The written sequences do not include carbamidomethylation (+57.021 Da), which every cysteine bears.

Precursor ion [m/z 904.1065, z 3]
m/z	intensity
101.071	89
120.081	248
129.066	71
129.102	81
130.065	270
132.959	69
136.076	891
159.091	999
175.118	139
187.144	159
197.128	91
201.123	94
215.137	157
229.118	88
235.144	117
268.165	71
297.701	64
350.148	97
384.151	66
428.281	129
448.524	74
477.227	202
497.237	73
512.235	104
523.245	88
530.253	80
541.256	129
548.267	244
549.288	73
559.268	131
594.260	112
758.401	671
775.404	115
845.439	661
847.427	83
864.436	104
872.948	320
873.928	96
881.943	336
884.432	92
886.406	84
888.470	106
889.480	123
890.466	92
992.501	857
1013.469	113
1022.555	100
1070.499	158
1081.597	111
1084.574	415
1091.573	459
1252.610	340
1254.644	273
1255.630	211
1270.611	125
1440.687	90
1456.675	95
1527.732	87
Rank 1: LTADGTPVEEGLSWYVFSPIAGTDGK (probable, 90%)
Precursor mass error: -7.3 ppm; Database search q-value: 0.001; Order taken from the database: L1-T2, A3-T6, P7-E9, P19-I20, G22-K26
Annotated peaks:
101.071  int(AG-CO)
120.081  imm(F)
129.066  int(AG)
129.102  y1-H2O+
136.076  imm(Y)
159.091  imm(W)
187.144  a2+
197.128  b2-H2O+
201.123  int(LS)
215.137  b2+
229.118  int(VE)
268.165  b3-H2O+
350.148  int(WY)
477.227  y5+
497.237  int(YVFS)
512.235  int(PVEEG)
530.253  y6-H2O+
541.256  b6-H2O+
548.267  y6+
559.268  b6+
758.401  y8+
845.439  y9+
884.432  b9+
992.501  y10+
1013.469  b10+
1070.499  b11+
1091.573  y11+
1252.610  b13-H2O+
1254.644  y12+
1270.611  b13+
1456.675  b14+
1527.732  y14+

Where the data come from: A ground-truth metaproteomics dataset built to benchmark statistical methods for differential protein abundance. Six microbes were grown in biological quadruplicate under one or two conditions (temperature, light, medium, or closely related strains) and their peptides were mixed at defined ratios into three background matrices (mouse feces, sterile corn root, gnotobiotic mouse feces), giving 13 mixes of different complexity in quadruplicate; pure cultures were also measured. Proteins were proteolysed with trypsin. Run on Orbitrap Exploris 480, fragmented with HCD.